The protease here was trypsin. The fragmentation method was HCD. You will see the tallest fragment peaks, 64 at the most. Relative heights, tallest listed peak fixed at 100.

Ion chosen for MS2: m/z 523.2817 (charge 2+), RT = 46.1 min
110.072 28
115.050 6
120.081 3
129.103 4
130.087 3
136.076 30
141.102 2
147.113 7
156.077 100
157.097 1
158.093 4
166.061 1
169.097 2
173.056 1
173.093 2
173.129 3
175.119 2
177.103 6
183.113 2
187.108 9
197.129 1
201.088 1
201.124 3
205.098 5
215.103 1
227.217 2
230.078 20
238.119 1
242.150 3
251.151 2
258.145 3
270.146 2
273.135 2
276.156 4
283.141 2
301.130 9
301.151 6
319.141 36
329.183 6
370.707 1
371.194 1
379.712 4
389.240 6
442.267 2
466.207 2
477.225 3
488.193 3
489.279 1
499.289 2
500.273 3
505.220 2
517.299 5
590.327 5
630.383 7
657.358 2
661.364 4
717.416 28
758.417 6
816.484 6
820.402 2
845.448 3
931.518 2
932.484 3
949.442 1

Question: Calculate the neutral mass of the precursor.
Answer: It is 1044.549 Da, since (m/z − 1.00728) × 2 gives that value.

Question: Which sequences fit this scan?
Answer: GGDVSLQLEK 0.99

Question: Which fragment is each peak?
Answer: 115.050 -> b2 | 129.103 -> y1-H2O | 130.087 -> y1-NH3 | 147.113 -> y1 | 230.078 -> b3 | 258.145 -> y2-H2O | 276.156 -> y2 | 329.183 -> int. SLQ | 371.194 -> int. QLE | 389.240 -> y3 | 442.267 -> int. SLQL | 499.289 -> y4-H2O | 500.273 -> y4-NH3 | 517.299 -> y4 | 630.383 -> y5 | 717.416 -> y6 | 816.484 -> y7 | 931.518 -> y8

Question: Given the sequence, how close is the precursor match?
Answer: The calculated value is m/z 523.2798, and the resulting error is +3.5 ppm.

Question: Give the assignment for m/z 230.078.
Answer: The m/z 230.078 peak is b3, meaning the first 3 residues (GGD), charge 1+.